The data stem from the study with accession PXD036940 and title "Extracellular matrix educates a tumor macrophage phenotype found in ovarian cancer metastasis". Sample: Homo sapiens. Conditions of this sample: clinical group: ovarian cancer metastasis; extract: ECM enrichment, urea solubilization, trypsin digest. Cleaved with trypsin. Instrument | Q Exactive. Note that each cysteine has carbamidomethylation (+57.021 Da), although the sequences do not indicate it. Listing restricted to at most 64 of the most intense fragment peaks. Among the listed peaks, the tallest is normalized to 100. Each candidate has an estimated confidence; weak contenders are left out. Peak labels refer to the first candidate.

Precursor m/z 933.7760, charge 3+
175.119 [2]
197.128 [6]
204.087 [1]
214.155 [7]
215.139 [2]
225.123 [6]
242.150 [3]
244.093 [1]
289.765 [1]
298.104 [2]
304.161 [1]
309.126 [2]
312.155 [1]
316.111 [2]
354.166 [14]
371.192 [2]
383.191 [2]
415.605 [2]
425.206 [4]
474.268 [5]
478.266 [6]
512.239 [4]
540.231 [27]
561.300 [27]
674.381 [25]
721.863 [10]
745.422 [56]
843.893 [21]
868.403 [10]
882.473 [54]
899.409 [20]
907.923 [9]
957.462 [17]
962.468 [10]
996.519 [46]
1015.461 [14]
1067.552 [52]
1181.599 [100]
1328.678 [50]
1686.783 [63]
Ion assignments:
1181.60 → y_11
1686.78 → y_15
745.42 → y_7
882.47 → y_8
1067.55 → y_10
1328.68 → y_12
996.52 → y_9
561.30 → y_5
540.23 → b_5-NH3
674.38 → y_6
843.89 → y_15 2+
899.41 → y_16-NH3 2+
957.46 → y_17 2+
354.17 → b_3-NH3
721.86 → y_13 2+
868.40 → b_8-H2O
907.92 → y_16 2+
214.16 → a_2
197.13 → LT-H2O internal
225.12 → b_2-NH3
474.27 → y_4
425.21 → b_4-NH3
242.15 → b_2
175.12 → y_1
298.10 → EAD-H2O internal
371.19 → b_3
215.14 → LT internal
316.11 → EAD internal
304.16 → y_2
244.09 → QD internal
Match: QLEADLTDVQDENFNANHALSGLER (confident, 99%)
Formula: C117H183N35O45; Mass error: -1.6 ppm; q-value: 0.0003; From protein: Laminin subunit beta-2 (LAMB2, P55268); Residues: 1278-1302; Taxon: Homo sapiens; Observed mass: 2798.306 Da